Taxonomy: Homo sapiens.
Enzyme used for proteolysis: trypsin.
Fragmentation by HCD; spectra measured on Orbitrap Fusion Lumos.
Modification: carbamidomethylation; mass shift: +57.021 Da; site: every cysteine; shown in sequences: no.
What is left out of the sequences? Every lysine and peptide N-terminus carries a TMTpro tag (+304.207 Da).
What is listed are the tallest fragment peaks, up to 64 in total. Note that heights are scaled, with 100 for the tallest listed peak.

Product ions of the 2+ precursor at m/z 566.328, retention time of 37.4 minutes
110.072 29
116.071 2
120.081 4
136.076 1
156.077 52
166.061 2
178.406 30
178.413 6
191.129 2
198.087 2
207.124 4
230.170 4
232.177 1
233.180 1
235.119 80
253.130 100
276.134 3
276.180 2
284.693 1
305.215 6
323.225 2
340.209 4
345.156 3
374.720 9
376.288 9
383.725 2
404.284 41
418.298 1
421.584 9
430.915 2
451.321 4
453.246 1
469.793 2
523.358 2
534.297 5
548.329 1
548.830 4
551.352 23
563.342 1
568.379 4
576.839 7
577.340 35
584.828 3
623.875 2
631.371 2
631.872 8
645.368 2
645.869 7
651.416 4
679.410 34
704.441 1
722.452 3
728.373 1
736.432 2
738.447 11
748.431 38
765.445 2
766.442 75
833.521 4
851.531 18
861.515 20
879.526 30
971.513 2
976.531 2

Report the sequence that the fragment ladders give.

Neutral mass 1130.641 Da (precursor m/z 566.328, 2+).

y series, C-terminal end first, starting from the mass of water plus a proton (19.018):
y1 156.077: +137.059 = H
y2 253.130: +97.053 = P
y4 453.246: +200.116 = possibly L/I + S, or T + V
y6 728.373: +275.127 = possibly F + Q
Whole peptide (MH+) minus the last y ion: 403.28 = V with the terminal +304.21

b series | from N-terminus | start H+ (1.007):
b1 404.284: +403.277 = V with the terminal +304.21
b2 551.352: +147.068 = F
b3 679.410: +128.058 = Q
b4 766.442: +87.032 = S
b5 879.526: +113.084 = L/I
MH+ - H2O - last b ion: 234.11 = possibly A + Y, or F + S, or H + P

The peptide matched here is VFQSLPH; its mass is calculated as 1130.641 Da. These steps cannot tell L from I.

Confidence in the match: 99%
Labelled peaks: {"y2": 253.13, "y2-H2O": 235.12, "b4": 766.44, "y1": 156.08, "b1": 404.28, "b4-H2O": 748.43, "b3": 679.41, "b5": 879.53, "imm(H)": 110.07, "b2": 551.35, "b5-H2O": 861.52, "a5": 851.53, "a4": 738.45, "a1": 376.29, "intact tag": 305.22, "imm(F)": 120.08, "a3": 651.42, "internal FQ": 276.13, "a2": 523.36, "y4": 453.25, "y6": 728.37}